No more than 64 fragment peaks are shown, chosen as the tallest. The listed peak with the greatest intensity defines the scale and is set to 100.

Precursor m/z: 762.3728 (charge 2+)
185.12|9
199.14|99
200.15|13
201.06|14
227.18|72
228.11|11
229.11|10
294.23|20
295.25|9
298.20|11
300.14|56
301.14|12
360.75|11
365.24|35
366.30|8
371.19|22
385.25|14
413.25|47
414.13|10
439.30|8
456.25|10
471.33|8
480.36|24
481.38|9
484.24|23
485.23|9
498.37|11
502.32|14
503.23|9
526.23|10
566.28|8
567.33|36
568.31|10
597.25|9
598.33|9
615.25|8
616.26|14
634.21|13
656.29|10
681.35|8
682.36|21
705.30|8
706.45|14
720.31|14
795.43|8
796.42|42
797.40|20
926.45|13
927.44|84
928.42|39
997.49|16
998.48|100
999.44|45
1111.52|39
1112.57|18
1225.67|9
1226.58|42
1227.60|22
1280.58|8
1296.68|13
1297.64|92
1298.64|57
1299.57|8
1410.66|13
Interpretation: ILADLAMNDSN[Deamidated]AFK
Conf.: firm, 98%
PTMs: deamidation on N11 | Elemental formula: C66H106N16O23S | Calculated monoisotopic mass: 1522.7337 Da | Error: -1.8 ppm | Share of listed intensity explained: 71% | Bond coverage: 12 of 13 | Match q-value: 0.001 | Precursor neutral mass: 1522.731 Da | Residues the ladder does not order: F13-K14
Interpreted peaks:
  294.23 y2
  365.24 y3
  480.36 y4
  567.33 y5
  682.36 y6
  796.42 y7
  927.44 y8
  998.48 y9
  1111.52 y10
  1226.58 y11
  1297.64 y12
  1410.66 y13
  227.18 b2
  298.20 b3
  413.25 b4
  526.23 b5
  1280.58 y12-NH3
  199.14 a2
  385.25 a4
  498.37 a5
  366.30 y3 M+1
  414.13 b4 M+1
  481.38 y4 M+1
  568.31 y5 M+1
  797.40 y7 M+1
  928.42 y8 M+1
  999.44 y9 M+1
  1112.57 y10 M+1
  1227.60 y11 M+1
  1298.64 y12 M+1

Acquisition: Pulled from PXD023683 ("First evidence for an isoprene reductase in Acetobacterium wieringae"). Conditions of this sample: organism: enrichment culture (Acetobacterium wieringae and Comamonas sp.); material: cells; medium: H2/bicarbonate minimal medium; treatment: no isoprene; time: 10 days. Digested with trypsin. Tandem mass spectra were obtained on Orbitrap Fusion Lumos by means of HCD fragmentation. Expect fragment mass errors of up to 0.5 m/z.